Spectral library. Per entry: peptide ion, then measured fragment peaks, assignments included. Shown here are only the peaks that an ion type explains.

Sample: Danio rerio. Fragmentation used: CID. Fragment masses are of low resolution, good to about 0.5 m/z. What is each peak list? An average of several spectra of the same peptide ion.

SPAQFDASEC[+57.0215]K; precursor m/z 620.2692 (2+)
307.0 [227] [y2]  523.0 [191] [y4]  528.4 [120] [y9++]
531.4 [117] [b5]  594.2 [362] [y5]  709.0 [241] [y6]
717.4 [148] [b7]  856.4 [999] [y7]  984.4 [182] [y8]
1055.4 [240] [y9]
Estimated probability: 99%